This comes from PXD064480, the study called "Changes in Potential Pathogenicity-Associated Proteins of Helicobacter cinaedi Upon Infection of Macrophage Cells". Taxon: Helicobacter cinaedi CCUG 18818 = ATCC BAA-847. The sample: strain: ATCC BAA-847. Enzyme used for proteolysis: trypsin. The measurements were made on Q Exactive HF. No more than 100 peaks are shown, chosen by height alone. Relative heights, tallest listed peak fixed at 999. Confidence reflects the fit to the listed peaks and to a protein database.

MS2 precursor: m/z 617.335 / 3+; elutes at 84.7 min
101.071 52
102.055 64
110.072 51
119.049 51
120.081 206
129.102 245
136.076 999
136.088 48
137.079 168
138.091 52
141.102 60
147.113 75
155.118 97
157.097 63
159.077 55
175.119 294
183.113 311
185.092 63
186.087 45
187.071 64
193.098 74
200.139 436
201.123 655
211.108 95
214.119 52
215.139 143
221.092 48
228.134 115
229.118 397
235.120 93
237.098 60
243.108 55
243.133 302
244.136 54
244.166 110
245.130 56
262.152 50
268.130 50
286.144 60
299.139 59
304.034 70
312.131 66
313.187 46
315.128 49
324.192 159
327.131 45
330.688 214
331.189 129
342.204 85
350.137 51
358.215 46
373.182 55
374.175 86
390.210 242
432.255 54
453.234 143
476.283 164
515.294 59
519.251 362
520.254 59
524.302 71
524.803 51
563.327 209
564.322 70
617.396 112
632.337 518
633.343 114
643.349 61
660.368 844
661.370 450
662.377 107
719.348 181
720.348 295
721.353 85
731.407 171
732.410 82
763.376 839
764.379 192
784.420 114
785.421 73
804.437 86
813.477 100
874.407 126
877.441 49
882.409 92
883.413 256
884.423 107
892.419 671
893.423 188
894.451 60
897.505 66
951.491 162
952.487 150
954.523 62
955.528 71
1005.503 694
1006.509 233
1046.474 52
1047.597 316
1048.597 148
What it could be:
  NLFNQSVPHTLIQNPK 90%
Mods: none
Monoisotopic mass: 1848.9846 Da
Measured neutral mass: 1848.983 Da
Order not fixed by the main ion series: N1-L2, F3-V7, P8-H9, T10-Q13
Assigned peaks: 101.071 = Imm-Q | 110.072 = Imm-H | 120.081 = Imm-F | 129.102 = y1-H2O | 147.113 = y1 | 200.139 = a2 | 211.108 = b2-NH3 | 228.134 = b2 | 235.120 = y4-NH3²⁺ | 244.166 = y2 | 358.215 = y3 | 515.294 = y9-H2O²⁺ | 524.302 = y9²⁺ | 524.803 = y9²⁺ 13C | 813.477 = y7 | 1047.597 = y9 | 1048.597 = y9 13C